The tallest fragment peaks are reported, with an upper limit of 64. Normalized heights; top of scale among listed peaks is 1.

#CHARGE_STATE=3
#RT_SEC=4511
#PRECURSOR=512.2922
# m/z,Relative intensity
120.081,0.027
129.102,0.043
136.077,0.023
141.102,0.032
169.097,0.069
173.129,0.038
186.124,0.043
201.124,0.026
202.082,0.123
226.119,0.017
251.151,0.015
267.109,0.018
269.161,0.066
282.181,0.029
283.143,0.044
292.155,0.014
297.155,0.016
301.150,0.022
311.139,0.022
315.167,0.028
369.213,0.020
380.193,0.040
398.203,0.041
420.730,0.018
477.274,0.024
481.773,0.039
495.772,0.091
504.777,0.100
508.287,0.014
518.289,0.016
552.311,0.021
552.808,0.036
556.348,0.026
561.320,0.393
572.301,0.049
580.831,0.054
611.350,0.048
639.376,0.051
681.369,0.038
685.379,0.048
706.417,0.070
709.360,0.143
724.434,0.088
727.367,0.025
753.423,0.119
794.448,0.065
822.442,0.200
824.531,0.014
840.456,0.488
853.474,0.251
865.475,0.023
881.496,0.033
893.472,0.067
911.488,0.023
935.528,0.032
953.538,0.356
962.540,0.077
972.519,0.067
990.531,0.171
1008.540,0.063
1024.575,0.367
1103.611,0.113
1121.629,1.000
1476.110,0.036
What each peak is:
141.10 → internal-PA-28
169.10 → internal-PA
173.13 → a2
201.12 → b2
202.08 → internal-SN
251.15 → y2-18
267.11 → internal-EH
269.16 → y2
282.18 → internal-PAI
297.16 → b3-18
301.15 → internal-SNV
315.17 → b3
369.21 → internal-PAIS
380.19 → y3-18
398.20 → y3
420.73 → y7(2+)
477.27 → y8(2+)
508.29 → internal-KLEH
552.31 → y10-18(2+)
552.81 → y10-17(2+)
561.32 → y10(2+)
611.35 → internal-PAISNK
639.38 → y5
753.42 → y6
822.44 → y7-18
840.46 → y7
935.53 → y8-18
953.54 → y8
1024.58 → b10
1103.61 → y10-18
1121.63 → y10
Hits: {"ISNVPAISNKLEHL": "99%"}
Error: +2.1 ppm
Source protein: Prolargin (Prelp, Q9JK53)
Taxon: Mus musculus
Neutral mass: 1533.855 Da
Residues the ladder does not order: I1-S2, P5-A6, H13-L14

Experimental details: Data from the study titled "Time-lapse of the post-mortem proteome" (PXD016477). The sample analysed here came from Mus musculus. Recorded for this sample: strain: CBB6F1; material: mandible (dentary); genotype: wild type; treatment: post-mortem at 21 °C; time: 24 h post-mortem. Protease for the digest: trypsin. Instrument used: Q Exactive.